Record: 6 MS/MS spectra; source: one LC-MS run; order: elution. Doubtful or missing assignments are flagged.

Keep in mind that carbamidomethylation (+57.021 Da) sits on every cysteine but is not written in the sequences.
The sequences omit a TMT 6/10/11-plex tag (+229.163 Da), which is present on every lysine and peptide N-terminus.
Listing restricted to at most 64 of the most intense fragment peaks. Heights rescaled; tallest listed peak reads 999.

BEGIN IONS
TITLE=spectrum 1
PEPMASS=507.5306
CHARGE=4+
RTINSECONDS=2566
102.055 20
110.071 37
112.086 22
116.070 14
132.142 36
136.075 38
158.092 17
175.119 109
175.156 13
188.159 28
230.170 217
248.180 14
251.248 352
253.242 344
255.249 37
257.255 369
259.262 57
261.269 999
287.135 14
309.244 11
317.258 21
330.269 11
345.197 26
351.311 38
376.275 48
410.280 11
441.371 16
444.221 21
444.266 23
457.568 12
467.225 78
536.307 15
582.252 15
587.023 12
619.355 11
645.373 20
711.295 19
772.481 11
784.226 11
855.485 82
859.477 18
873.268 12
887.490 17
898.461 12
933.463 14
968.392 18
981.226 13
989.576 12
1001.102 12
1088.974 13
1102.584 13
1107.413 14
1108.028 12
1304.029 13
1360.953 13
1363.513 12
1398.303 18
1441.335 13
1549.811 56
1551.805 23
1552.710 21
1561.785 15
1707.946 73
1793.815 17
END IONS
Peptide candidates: {"DKKEQEDYER": "probable"}
Protein match: RIB43A-like with coiled-coils protein 2 (MGAL_10B031858, A0A8B6FBZ7)
Location: 51-60
Fragment ions:
imm E: 102.06
imm R-NH3: 112.09
imm Y: 136.08
y1-NH3: 158.09
y1: 175.12
cleaved tag: 230.17
y2-NH3: 287.14
b1: 345.20
y3: 467.23
y4: 582.25
y5: 711.30
y7: 968.39

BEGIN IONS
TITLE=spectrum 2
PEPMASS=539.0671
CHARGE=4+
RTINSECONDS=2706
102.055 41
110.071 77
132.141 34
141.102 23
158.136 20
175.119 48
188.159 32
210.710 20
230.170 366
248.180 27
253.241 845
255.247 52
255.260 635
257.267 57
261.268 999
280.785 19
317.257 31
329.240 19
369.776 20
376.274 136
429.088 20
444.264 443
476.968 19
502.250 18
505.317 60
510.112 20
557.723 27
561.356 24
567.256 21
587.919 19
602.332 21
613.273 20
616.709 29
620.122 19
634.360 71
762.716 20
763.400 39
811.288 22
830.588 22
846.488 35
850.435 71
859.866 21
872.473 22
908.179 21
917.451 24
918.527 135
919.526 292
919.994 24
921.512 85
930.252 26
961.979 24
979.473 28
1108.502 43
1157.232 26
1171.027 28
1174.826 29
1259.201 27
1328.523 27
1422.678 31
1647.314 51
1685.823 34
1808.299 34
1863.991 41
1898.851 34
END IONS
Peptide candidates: {"KTKEESEEEK": "probable"}
Protein match: Poly [ADP-ribose] polymerase (MGAL_10B060864, A0A8B6H758)
Location: 214-223
Fragment ions:
imm E: 102.06
cleaved tag: 230.17
y1: 376.27
y2: 505.32
y3: 634.36
y4: 763.40
y5: 850.44
y6: 979.47

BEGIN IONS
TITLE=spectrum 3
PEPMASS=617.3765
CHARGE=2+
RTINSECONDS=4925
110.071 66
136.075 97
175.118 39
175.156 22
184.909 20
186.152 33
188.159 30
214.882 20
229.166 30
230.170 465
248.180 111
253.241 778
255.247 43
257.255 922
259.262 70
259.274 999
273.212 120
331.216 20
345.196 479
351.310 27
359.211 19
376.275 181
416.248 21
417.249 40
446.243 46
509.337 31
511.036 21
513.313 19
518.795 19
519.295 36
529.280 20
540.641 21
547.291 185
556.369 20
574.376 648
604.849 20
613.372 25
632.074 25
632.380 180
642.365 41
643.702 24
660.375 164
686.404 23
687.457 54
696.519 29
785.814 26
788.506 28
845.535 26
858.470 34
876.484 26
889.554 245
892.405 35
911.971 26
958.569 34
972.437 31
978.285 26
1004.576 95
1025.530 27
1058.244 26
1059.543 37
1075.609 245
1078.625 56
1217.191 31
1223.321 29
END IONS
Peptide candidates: no peptide assigned

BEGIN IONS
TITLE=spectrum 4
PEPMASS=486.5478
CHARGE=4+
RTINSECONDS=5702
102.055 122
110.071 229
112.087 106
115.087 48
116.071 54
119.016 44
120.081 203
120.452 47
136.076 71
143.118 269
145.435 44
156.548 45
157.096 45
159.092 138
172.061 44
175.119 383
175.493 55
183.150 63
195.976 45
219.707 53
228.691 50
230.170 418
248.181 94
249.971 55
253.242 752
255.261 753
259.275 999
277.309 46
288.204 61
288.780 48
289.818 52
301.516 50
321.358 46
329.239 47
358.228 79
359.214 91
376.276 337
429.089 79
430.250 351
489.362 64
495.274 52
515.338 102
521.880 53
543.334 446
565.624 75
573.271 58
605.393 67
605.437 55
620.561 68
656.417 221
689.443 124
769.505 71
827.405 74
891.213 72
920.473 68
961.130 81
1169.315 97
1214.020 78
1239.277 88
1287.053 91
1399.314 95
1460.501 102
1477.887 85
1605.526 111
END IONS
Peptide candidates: {"EAILLEREDKIR": "probable"}
Protein match: ATP synthase F(0) complex subunit e, mitochondrial (MGAL_10B020123, A0A8B6H2X2)
Location: 41-52
Fragment ions:
imm E: 102.06
imm R-NH3: 112.09
y1: 175.12
cleaved tag: 230.17
y2: 288.20
b1: 359.21
b2: 430.25
a3: 515.34
b3: 543.33
b4: 656.42
b5: 769.51

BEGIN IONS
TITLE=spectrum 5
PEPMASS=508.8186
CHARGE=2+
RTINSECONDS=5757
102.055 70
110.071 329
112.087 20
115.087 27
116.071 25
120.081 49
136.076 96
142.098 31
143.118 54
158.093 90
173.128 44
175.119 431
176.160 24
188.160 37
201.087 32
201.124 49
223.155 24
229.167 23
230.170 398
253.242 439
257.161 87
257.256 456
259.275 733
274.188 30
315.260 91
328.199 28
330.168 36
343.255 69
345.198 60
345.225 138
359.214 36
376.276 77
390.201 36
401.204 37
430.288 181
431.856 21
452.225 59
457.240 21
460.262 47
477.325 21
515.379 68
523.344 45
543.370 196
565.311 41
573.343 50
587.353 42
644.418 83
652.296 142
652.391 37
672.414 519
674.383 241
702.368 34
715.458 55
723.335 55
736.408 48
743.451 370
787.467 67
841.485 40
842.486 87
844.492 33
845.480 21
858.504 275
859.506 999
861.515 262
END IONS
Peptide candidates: {"ISIEAVR": "probable"}
Protein match: Metalloendopeptidase (MGAL_10B067281, A0A8B6BG18)
Location: 474-480
Fragment ions:
imm E: 102.06
imm R-NH3: 112.09
y1-NH3: 158.09
y1: 175.12
cleaved tag: 230.17
y2-NH3: 257.16
y2: 274.19
a1: 315.26
y3-NH3: 328.20
int(SIE): 330.17
b1: 343.26
y3: 345.23
int(SIEA): 401.20
b2: 430.29
y4-NH3: 457.24
a3: 515.38
b3: 543.37
y5: 587.35
a4: 644.42
b4: 672.41
y6: 674.38
a5: 715.46
b5: 743.45

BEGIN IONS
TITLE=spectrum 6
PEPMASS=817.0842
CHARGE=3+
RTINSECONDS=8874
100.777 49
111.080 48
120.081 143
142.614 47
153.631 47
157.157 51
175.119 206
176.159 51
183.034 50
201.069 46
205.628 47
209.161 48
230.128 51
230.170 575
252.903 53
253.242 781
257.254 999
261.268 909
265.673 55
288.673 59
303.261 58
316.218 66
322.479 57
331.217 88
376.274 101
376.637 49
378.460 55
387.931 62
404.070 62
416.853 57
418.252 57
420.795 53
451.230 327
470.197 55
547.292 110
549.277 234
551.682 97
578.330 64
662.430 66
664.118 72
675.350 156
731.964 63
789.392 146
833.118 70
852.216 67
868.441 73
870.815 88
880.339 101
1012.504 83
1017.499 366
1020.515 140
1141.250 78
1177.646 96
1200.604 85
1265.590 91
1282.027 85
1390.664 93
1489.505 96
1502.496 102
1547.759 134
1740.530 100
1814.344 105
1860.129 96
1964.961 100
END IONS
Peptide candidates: {"TSEQNLDTFFKNDFER": "probable"}
Protein match: Arachidonate 5-lipoxygenase (MGAL_10B062342, A0A8B6CA31)
Location: 33-48
Fragment ions:
imm F: 120.08
y1: 175.12
cleaved tag: 230.17
b1: 331.22
b2: 418.25
y3: 451.23
b3: 547.29
b4: 675.35
b5: 789.39
b7: 1017.50
y10: 1547.76

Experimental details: Sample origin: Mytilus galloprovincialis. Sample details: run type: fraction series; material: gills; mixed conditions: control, solvent control (acetone) and TDCPP 10 µg/L at 7 and 28 days; extract: high pH reversed-phase peptide fraction; fraction: fraction 4. The digesting enzyme was trypsin. The mass spectrometer used for acquisition was LTQ Orbitrap Elite.